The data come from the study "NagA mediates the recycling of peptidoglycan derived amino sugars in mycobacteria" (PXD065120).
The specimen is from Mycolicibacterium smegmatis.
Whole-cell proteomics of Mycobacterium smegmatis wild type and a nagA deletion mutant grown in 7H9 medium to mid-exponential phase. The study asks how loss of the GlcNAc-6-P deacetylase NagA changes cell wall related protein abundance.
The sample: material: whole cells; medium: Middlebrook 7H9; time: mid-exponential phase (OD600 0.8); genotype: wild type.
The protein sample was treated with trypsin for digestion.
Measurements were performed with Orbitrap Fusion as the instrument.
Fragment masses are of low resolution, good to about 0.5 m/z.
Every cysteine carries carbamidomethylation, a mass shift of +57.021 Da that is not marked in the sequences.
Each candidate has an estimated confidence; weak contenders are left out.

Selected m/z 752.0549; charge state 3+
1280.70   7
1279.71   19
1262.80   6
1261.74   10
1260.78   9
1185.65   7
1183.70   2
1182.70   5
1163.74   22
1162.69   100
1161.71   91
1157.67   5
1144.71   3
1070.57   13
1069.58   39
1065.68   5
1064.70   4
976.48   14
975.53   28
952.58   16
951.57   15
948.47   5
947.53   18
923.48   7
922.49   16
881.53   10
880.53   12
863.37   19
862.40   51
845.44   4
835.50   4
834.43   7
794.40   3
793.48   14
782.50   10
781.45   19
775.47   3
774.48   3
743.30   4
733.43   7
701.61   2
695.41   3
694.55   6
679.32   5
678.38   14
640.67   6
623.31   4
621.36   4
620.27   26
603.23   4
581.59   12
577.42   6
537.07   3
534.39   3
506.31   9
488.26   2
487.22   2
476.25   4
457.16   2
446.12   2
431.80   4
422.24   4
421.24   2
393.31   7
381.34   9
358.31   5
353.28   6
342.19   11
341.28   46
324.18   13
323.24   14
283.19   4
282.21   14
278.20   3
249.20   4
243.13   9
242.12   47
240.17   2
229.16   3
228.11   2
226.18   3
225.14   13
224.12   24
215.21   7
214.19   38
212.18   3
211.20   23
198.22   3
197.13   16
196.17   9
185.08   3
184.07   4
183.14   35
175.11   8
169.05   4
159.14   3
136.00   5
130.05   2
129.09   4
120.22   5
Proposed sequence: RAGYGDIELPIFEDTALFAR
Posterior probability: 0.99
Not ruled out: none found
Mods: none; Error: -0.0 ppm; Bond coverage: 13 of 19; Source protein: Histidine--tRNA ligase (hisS, A0QWK7); Protein positions: 40-59; Measured neutral mass: 2253.143 Da; Order not shown by the fragments: R1-D6, F18-A19
Ions assigned: 120.22 -> imm F | 129.09 -> a(1) | 175.11 -> y(1) | 197.13 -> y(3)^2+ | 211.20 -> b(2)-17 | 229.16 -> y(2)-17 | 393.31 -> y(3) | 431.80 -> b(8)^2+ | 487.22 -> b(5)-18 | 506.31 -> y(4) | 577.42 -> y(5) | 603.23 -> b(6)-17 | 620.27 -> b(6) | 621.36 -> b(6) iso1 | 678.38 -> y(6) | 679.32 -> y(6) iso1 | 733.43 -> b(7) | 793.48 -> y(7) | 794.40 -> y(7) iso1 | 834.43 -> a(8) | 845.44 -> b(8)-17 | 862.40 -> b(8) | 863.37 -> b(8) iso1 | 922.49 -> y(8) | 923.48 -> y(8) iso1 | 947.53 -> a(9) | 975.53 -> b(9) | 976.48 -> b(9) iso1 | 1069.58 -> y(9) | 1070.57 -> y(9) iso1 | 1182.70 -> y(10) | 1183.70 -> y(10) iso1 | 1185.65 -> b(11) | 1261.74 -> y(11)-18 | 1262.80 -> y(11)-18 iso1 | 1279.71 -> y(11) | 1280.70 -> y(11) iso1